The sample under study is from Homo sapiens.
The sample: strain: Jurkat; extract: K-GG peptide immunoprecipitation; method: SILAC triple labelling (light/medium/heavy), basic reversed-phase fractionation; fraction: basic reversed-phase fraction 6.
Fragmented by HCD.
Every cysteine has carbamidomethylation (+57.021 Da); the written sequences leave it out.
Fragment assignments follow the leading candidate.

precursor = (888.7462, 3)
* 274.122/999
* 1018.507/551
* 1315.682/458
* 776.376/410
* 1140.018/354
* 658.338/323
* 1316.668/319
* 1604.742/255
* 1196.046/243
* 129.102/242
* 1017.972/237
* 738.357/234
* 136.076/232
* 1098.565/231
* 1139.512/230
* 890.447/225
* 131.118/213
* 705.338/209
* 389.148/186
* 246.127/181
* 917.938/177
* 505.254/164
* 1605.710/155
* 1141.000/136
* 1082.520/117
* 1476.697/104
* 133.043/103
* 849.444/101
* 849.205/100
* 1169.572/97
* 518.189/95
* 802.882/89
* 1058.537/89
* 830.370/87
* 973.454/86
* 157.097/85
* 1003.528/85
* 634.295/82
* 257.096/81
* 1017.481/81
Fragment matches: b2 at 274.12; y9 at 1018.51; y12 at 1315.68; y20^2 isotope at 1140.02; y12^2 at 658.34; y14 at 1604.74; y21^2 at 1196.05; y13^2 at 738.36; y20^2 at 1139.51; y8 at 890.45; a2 at 246.13; y16^2 at 917.94; C(cam) immonium at 133.04; y14^2 at 802.88; b7 at 830.37; y17-NH3^2 at 973.45; y18^2 at 1017.48
Rank 1: ICLDEAQMVECPTVKAAEMAQ[Deamidated]RL
Assignment confidence: 0.90
Monoisotopic mass: 2663.2427 Da
Explained intensity: 55%
Bond coverage: 9 of 22
From protein: E3 ubiquitin-protein ligase SHPRH (SHPRH, Q149N8)
Location: 816-838
Species: Homo sapiens